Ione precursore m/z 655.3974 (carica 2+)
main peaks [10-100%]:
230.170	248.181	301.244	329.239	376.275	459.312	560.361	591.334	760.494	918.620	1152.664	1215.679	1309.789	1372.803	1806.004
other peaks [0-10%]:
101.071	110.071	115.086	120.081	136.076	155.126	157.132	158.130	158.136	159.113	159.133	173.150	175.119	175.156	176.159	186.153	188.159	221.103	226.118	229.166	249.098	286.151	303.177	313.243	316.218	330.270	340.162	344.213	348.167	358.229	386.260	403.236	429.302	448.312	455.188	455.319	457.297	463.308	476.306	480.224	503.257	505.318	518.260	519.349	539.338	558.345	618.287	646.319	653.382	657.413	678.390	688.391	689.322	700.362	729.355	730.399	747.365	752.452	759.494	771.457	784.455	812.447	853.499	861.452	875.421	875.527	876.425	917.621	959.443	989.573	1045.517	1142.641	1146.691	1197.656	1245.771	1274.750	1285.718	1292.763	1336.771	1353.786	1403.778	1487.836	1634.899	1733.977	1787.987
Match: [TMT6plex]-NLTVNYK[TMT6plex]
How sure: good
Runners-up: -
Modifications: a TMT 6/10/11-plex tag on the N-terminus and a TMT 6/10/11-plex tag on K7 | Chemical formula: C54[13C]8H102N12[15N]2O16 | Precursor mass error: -0.4 ppm | Intensity explained: 27% | Cleavages seen: 6 of 6 | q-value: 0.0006
Assigned peaks: y(1) +K[TMT6plex] 376.275, y(2) +Y 539.338, y(3) +N 653.382, y(4) +V 752.452, y(5) +T 853.499, b(1) +[TMT6plex]-N 344.213, b(2) +L 457.297, b(3) +T 558.345, b(4) +V 657.413, b(5) +N 771.457, a(1) 316.218, a(2) 429.302, precursor 1309.789, Imm-Y 136.076, whole tag 230.170

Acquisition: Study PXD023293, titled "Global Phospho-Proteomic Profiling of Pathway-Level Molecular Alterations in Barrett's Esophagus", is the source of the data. Sample source (organism): Homo sapiens. Sample conditions: material: esophageal biopsy; multiplexed: Barrett's esophagus, paired adjacent normal and non-Barrett's control biopsies. The sample was digested using trypsin. Instrument used: Q Exactive HF-X. The peak lists were processed by MaxQuant, which moves fragments of known charge to their 1+ m/z.